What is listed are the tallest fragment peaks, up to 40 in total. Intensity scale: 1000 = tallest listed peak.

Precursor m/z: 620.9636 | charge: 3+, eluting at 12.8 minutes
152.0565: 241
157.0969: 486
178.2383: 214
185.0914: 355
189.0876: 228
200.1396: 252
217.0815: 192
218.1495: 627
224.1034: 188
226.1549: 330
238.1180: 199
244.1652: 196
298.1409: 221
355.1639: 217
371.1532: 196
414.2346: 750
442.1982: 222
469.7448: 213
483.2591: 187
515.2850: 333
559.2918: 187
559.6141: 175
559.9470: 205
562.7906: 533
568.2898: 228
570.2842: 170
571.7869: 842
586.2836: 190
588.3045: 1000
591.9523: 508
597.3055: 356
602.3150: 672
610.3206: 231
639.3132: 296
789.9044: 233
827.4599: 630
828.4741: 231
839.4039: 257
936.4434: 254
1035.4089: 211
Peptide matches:
1. SPGEAKS[Phospho]PAEPKSPAEAK (confidence 99%)
PTMs: phosphorylation on S7 | Formula: C76H126N21O31P | Cleavages seen: 10 of 17 | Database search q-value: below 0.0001 | Source protein: Neurofilament heavy polypeptide (Nefh, P19246) | Protein's organism: Mus musculus | Order not fixed by the main ion series: G3-E4, P8-E10, P11-K12, P14-E16, A17-K18
Peak annotations:
  157.0969 a2+
  185.0914 b2+
  200.1396 y2-H2O+
  218.1495 y2+
  224.1034 b3-H2O+
  226.1549 internal-PK
  298.1409 internal-PAE
  371.1532 b4+
  414.2346 y8++
  442.1982 b5+
  469.7448 y9-H2O++
  515.2850 y5+
  562.7906 y11++
  570.2842 b6+
  588.3045 prec-H3PO4+++
  591.9523 y17+++
  597.3055 y12-H3PO4++
  602.3150 y6+
  610.3206 internal-PAEPKS
  639.3132 b7-H3PO4+
  789.9044 y16-H3PO4++
  827.4599 y8+
  936.4434 b10-H3PO4+

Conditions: Sample organism: Mus musculus. Experimental condition: strain: C57; material: sensorimotor cortex homogenate; treatment: alpha-synuclein preformed fibrils; time: 3 months post-injection; extract: phosphopeptide enrichment (PolyMAC). The peptides result from digestion with trypsin. Instrument: Orbitrap Fusion Lumos (fragmentation by HCD).